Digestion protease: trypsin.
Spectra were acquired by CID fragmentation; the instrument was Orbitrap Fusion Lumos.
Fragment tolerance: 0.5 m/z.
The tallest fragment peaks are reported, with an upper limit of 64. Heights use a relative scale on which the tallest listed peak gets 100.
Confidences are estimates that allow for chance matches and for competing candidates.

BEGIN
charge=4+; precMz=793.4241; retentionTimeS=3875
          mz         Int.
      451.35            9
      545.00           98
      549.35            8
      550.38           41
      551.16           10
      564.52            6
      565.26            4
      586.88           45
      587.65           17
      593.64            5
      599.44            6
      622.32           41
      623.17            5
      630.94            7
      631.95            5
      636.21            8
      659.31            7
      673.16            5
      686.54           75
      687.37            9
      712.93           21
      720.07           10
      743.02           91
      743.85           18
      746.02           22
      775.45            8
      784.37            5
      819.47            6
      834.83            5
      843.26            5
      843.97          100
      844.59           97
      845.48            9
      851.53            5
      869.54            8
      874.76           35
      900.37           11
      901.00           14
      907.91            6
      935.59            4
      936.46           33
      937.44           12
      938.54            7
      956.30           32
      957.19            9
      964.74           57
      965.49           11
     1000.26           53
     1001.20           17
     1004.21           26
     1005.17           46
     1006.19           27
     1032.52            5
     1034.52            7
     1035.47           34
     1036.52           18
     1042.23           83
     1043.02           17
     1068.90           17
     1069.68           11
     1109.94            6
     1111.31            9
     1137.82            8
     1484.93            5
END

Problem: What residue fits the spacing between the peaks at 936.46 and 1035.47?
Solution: They sit 99.01 apart, and that matches valine (V) (residue mass 99.07).

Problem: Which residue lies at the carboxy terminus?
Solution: Lysine (K)

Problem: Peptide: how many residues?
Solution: It has 25 residues.

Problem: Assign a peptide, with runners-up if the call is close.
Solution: (tmtpro)-MEGGGAEVHAQLPSLEGDLRGPDVK(tmtpro)
Certainty: confident, 99%

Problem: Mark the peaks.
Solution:
- 451.35: y1
- 545.00: y7^2
- 550.38: y2
- 565.26: b2
- 586.88: b9^2
- 622.32: b3
- 623.17: b3 isotope
- 630.94: y9^2
- 686.54: b11^2
- 712.93: y17^3
- 743.02: b12^2
- 746.02: y18^3
- 819.47: y5
- 843.97: y13^2
- 869.54: y23^3
- 874.76: b23^3
- 901.00: y14^2
- 936.46: b7
- 937.44: b7 isotope
- 956.30: b16^2
- 964.74: y15^2
- 1000.26: y16^2
- 1035.47: b8
- 1036.52: b8 isotope
- 1042.23: b18^2
- 1068.90: y17^2

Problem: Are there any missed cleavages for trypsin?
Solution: 1, namely after R20.